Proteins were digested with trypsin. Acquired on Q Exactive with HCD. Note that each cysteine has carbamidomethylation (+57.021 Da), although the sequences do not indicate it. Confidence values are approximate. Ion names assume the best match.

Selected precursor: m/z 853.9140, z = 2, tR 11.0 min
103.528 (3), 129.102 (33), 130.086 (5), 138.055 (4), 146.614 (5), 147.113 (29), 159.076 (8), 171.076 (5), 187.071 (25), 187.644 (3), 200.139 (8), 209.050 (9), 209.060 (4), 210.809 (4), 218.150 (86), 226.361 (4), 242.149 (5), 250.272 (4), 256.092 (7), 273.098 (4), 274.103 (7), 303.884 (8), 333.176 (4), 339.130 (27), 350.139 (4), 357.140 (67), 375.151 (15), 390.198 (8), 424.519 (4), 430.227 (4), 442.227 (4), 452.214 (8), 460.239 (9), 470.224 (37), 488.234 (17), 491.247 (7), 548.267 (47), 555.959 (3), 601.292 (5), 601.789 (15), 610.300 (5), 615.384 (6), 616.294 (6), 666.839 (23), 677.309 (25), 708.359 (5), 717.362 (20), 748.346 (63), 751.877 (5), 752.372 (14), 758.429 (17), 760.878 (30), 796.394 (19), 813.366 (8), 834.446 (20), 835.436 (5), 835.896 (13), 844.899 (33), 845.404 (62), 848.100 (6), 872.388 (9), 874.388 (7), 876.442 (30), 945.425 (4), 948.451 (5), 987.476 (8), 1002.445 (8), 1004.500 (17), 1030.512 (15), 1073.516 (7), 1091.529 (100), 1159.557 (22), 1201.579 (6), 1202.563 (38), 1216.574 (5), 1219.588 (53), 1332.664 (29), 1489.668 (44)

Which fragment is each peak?
147.113 -> y1+, 218.150 -> y2+, 333.176 -> y3+, 390.198 -> y4+, 491.247 -> y5+, 548.267 -> y6+, 677.309 -> y7+, 748.346 -> y8+, 876.442 -> y9+, 1004.500 -> y10+, 1091.529 -> y11+, 1219.588 -> y12+, 610.300 -> y12++, 1332.664 -> y13+, 666.839 -> y13++, 717.362 -> y14++, 760.878 -> y15++, 796.394 -> y16++, 187.071 -> b2+, 274.103 -> b3+, 375.151 -> b4+, 488.234 -> b5+, 616.294 -> b6+, 1030.512 -> b10+, 1159.557 -> b11+, 1216.574 -> b12+, 1489.668 -> b15+, 129.102 -> y1-H2O+, 130.086 -> y1-NH3+, 200.139 -> y2-H2O+, 987.476 -> y10-NH3+, 1073.516 -> y11-H2O+, 1201.579 -> y12-H2O+, 1202.563 -> y12-NH3+, 601.292 -> y12-H2O++, 601.789 -> y12-NH3++, 708.359 -> y14-H2O++, 751.877 -> y15-H2O++, 752.372 -> y15-NH3++, 256.092 -> b3-H2O+, 357.140 -> b4-H2O+, 470.224 -> b5-H2O+, 813.366 -> b8-H2O+, 159.076 -> a2+, 460.239 -> a5+, 844.899 -> p-H2O++, 845.404 -> p-NH3++, 242.149 -> internal-LQ, 430.227 -> internal-STLQ

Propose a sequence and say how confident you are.
DASTLQSQKAEGTGDAK (0.99)

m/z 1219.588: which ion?
m/z 1219.588, ion y12+, the last 12 residues (QSQKAEGTGDAK), charge 1+.

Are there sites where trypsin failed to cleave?
Yes: after K9 (1 in all).